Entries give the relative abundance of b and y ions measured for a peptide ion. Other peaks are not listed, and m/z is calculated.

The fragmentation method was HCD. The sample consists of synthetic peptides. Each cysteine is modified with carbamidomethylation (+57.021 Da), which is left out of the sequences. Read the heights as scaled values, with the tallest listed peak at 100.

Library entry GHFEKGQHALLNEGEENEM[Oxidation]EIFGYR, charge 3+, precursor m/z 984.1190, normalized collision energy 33
175.119	17	y1
195.088	100	b2
338.182	6	y2
342.156	25	b3
395.204	21	y3
471.199	11	b4
496.738	28	b9++
542.272	32	y4
553.281	19	b10++
609.823	7	b11++
655.356	14	y5
666.844	7	b12++
731.365	5	b13++
784.399	14	y6
921.433	13	b8
992.470	12	b9
1060.477	9	y8
1105.554	8	b10
1174.520	5	y9
1176.532	5	y20++
1240.579	12	y21++

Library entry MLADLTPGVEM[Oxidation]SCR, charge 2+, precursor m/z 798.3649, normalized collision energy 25
175.119	1	y1
245.132	10	b2
316.169	4	b3
422.182	1	y3
431.196	13	b4
476.205	8	y8++
526.729	3	y9++
544.280	7	b5
569.217	2	y4
640.784	1	y11++
645.328	15	b6
676.303	1	y12++
698.260	6	y5
732.845	1	y13++
742.380	1	b7
797.328	1	y6
799.402	1	b8
854.349	5	y7
898.470	1	b9
951.402	100	y8
1052.450	28	y9
1165.534	6	y10
1280.561	8	y11
1351.598	8	y12

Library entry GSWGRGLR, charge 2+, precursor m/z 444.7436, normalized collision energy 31
145.061	22	b2
175.119	100	y1
251.166	3	y4++
279.677	10	y5++
288.203	5	y2
331.140	3	b3
345.224	37	y3
357.688	1	b7++
372.717	28	y6++
388.162	2	b4
416.233	14	y7++
501.326	1	y4
544.263	10	b5
558.347	7	y5
601.284	12	b6
714.368	39	b7
744.426	2	y6

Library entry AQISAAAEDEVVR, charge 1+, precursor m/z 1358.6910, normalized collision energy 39
175.119	75	y1
200.103	75	b2
274.187	15	y2
313.187	12	b3
373.256	28	y3
400.219	9	b4
471.256	8	b5
502.298	100	y4
542.293	6	b6
613.330	5	b7
617.325	23	y5
746.368	4	y6
817.405	7	y7
888.442	8	y8
959.479	6	y9
1046.511	4	y10

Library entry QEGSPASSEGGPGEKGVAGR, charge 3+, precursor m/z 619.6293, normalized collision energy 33
175.119	2	y1
232.140	2	y2
258.108	10	b2
294.185	2	y6++
303.178	6	y3
315.130	4	b3
387.217	1	y8++
402.162	3	b4
402.246	2	y4
435.743	12	y9++
459.267	16	y5
464.254	6	y10++
492.765	18	y11++
557.286	9	y12++
587.362	9	y6
600.802	20	y13++
644.318	55	y14++
679.837	24	y15++
716.405	2	y7
728.363	100	y16++
771.879	7	y17++
773.426	3	y8
800.390	23	y18++
864.911	4	y19++
870.479	11	y9
927.501	6	y10
984.522	13	y11
1113.565	4	y12
1200.597	5	y13
1287.629	4	y14
1358.666	1	y15

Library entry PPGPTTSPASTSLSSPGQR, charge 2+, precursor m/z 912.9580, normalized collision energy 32
175.119	18	y1
195.113	5	b2
252.134	17	b3
457.252	26	y4
544.284	8	y5
551.282	6	b6
631.316	17	y6
638.314	18	b7
744.400	4	y7
787.394	14	y16++
815.905	13	y17++
831.432	14	y8
864.432	87	y18++
932.480	9	y9
1019.512	15	y10
1090.549	5	y11
1187.601	100	y12
1274.634	43	y13
1375.681	19	y14
1573.782	13	y16
1630.803	19	y17

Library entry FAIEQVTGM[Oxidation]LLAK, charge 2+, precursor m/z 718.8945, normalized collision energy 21
147.113	33	y1
218.150	40	y2
219.113	30	b2
332.197	27	b3
461.239	40	b4
589.298	38	b5
609.842	47	y11++
648.375	50	y6
688.366	32	b6
749.423	100	y7
848.491	56	y8
976.550	42	y9
1105.592	43	y10
1290.676	13	b12

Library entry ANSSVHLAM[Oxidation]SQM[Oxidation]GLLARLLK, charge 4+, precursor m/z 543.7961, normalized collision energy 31
147.113	63	y1
186.087	64	b2
187.144	6	y3++
260.197	21	y2
357.255	13	y6++
373.281	4	y3
413.797	4	y7++
442.308	23	y8++
515.826	45	y9++
571.767	22	b11++
571.988	43	y15+++
600.419	48	y5
605.011	19	y16+++
623.371	35	y11++
634.022	15	y17+++
663.032	100	y18+++
696.889	28	y12++
701.047	25	y19+++
709.363	6	b7
713.503	90	y6
732.407	34	y13++
788.949	30	y14++
857.479	23	y15++
883.609	60	y8
1030.644	19	y9

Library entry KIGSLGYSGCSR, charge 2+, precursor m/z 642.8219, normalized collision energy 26
175.119	9	y1
242.186	10	b2
386.240	3	b4
479.203	4	y4
499.324	17	b5
566.235	12	y5
578.774	9	y11++
719.409	3	b7
729.298	13	y6
786.320	48	y7
899.404	18	y8
986.436	14	y9
1043.458	100	y10
1156.542	43	y11

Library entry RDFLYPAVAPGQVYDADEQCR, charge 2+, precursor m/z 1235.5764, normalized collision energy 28
175.119	11	y1
272.135	34	b2
463.208	16	y3
532.288	5	b4
592.251	89	y4
695.351	17	b5
778.315	100	y6
962.509	11	b8
1033.547	22	b9
1056.405	5	y8
1437.606	10	y12
1692.838	32	b15
1878.902	11	b17

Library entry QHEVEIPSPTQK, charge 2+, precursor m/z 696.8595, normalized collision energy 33
147.113	10	y1
266.125	19	b2
275.171	11	y2
376.219	5	y3
395.167	17	b3
473.272	45	y4
494.236	3	b4
560.304	9	y5
623.278	6	b5
632.830	10	y11++
657.357	100	y6
736.362	9	b6
770.441	22	y7
899.483	22	y8
920.447	1	b8
998.552	22	y9
1127.594	25	y10

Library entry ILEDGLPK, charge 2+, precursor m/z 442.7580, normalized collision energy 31
147.113	9	y1
227.175	25	b2
244.166	100	y2
356.218	2	b3
357.250	2	y3
386.216	4	y7++
414.271	18	y4
528.266	6	b5
529.298	18	y5
658.341	95	y6
771.425	70	y7

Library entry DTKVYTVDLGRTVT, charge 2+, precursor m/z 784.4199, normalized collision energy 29
120.066	1	y1
217.082	3	b2
345.177	20	b3
444.245	54	b4
476.283	2	y4
533.304	11	y5
607.309	12	b5
624.833	3	b11++
646.388	28	y6
675.357	8	b12++
676.383	17	y12++
708.356	4	b6
724.891	12	b13++
726.906	17	y13++
761.415	24	y7
807.425	4	b7
860.484	20	y8
922.452	3	b8
961.531	44	y9
1035.536	1	b9
1124.595	100	y10
1223.663	39	y11
1349.706	1	b12
1351.758	1	y12